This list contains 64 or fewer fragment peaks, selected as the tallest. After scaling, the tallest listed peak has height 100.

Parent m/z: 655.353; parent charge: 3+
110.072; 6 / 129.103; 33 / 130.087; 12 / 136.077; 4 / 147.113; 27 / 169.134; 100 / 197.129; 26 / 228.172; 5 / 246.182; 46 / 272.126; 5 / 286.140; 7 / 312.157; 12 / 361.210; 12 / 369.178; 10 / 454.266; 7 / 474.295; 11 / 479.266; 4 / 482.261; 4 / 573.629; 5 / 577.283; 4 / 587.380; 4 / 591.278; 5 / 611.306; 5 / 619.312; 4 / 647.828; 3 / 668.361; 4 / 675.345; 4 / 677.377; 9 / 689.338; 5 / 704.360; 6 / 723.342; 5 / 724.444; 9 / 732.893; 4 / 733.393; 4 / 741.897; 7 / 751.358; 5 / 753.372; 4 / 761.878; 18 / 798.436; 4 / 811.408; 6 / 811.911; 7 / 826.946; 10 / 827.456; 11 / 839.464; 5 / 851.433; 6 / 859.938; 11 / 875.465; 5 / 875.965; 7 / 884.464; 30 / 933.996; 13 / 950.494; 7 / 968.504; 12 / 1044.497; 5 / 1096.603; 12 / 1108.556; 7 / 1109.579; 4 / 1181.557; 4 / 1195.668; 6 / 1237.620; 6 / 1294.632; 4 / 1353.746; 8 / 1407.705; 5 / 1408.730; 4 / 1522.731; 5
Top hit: PVDGLEGTVKEDHILDVK
Posterior probability: 99%
Mods: none
Calculated mass: 1963.0262 Da
Backbone bonds with an ion: 16 of 17
Organism: Saccharomyces cerevisiae
Precursor neutral mass: 1963.037 Da
Cleavage: one end was not made by the enzyme
Stretches of unproven order: G7-T8
Identified fragments:
imm. H 110.072
y1-H2O 129.103
y1-NH3 130.087
y1 147.113
a2 169.134
b2 197.129
y2-H2O 228.172
y2 246.182
internal VDG 272.126
internal DGL 286.140
b3 312.157
y3 361.210
b4 369.178
a5 454.266
y4 474.295
internal DHIL 479.266
b5 482.261
y5 587.380
b6 611.306
y12++ 677.377
b13++ 689.338
y6 724.444
y13-H2O++ 732.893
y13-H2O++ iso1 733.393
y13++ 741.897
b8-H2O 751.358
y14++ 798.436
y15++ 826.946
y7 839.464
b16++ 859.938
y16-H2O++ 875.465
y16-H2O++ iso1 875.965
y16++ 884.464
y17++ 933.996
y8-H2O 950.494
y8 968.504
y9 1096.603
b11-NH3 1108.556
y10 1195.668
y12 1353.746

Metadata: Sample organism: Saccharomyces cerevisiae. The proteins underwent trypsin digestion. Fragmentation was done with HCD.